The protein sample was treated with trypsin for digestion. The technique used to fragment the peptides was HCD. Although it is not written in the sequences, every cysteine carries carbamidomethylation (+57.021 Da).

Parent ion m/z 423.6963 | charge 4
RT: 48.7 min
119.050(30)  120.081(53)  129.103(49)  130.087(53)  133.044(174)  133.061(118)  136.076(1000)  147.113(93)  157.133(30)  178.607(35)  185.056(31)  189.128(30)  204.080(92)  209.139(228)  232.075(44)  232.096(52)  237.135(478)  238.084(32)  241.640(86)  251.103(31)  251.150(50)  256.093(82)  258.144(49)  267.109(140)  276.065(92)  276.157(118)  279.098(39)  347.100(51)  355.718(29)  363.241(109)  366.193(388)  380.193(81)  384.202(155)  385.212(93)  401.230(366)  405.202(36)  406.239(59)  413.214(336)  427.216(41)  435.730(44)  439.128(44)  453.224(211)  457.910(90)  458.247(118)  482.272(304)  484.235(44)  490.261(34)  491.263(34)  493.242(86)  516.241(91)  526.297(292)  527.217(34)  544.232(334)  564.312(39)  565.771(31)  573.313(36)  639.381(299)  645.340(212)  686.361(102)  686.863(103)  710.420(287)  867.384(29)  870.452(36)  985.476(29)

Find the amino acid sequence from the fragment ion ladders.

Precursor m/z 423.6963, charge 4+, neutral mass 1690.756 Da.

y ions in order from the C-terminus, measured from water plus a proton (19.018):
y1 147.113: +128.095 = K
y2 276.157: +129.044 = E
y3 413.214: +137.057 = H
y4 526.297: +113.083 = L/I
y5 639.381: +113.084 = L/I
y6 710.420: +71.039 = A
y7 870.452: +160.032 = C(+57.02)
y8 985.476: +115.024 = D
Difference between MH+ and the last y ion: 706.29 = a gap, left open

b ions read from the N-terminal end; the starting point is a proton (1.007):
b2 237.135: +236.128 = a mass that would fit H + V
b3 384.202: +147.067 = F
b4 544.232: +160.030 = C(+57.02)

Across the two ladders, b 544.232 to the complement of y 985.476: 163.06 = Y

That gives [236.128]FCYDCALLHEK; these steps do not settle the rest. Any L could be I.

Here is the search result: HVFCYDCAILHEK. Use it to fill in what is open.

The gap of 236.128 is HV, calculated 236.127.
Its calculated mass is 1690.760 Da, and the precursor gives 1690.756.

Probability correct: 99%
Identified fragments: 120.08 (imm(F)); 129.10 (y1-H2O); 130.09 (y1-NH3); 133.04 (imm(C(cam))); 136.08 (imm(Y)); 147.11 (y1); 204.08 (internal-CA-CO); 209.14 (a2); 232.08 (internal-CA); 237.14 (b2); 251.10 (internal-YD-CO); 251.15 (internal-LH); 258.14 (y2-H2O); 267.11 (internal-HE); 276.07 (internal-DC); 276.16 (y2); 279.10 (internal-YD); 347.10 (internal-DCA); 355.72 (y6++); 366.19 (b3-H2O); 380.19 (internal-LHE); 384.20 (b3); 413.21 (y3); 427.22 (y7-NH3++); 435.73 (y7++); 439.13 (internal-CYD); 458.25 (internal-CAIL); 484.24 (y8-H2O++); 493.24 (y8++); 516.24 (a4); 526.30 (y4); 544.23 (b4); 565.77 (y9-H2O++); 639.38 (y5); 710.42 (y6); 870.45 (y7); 985.48 (y8)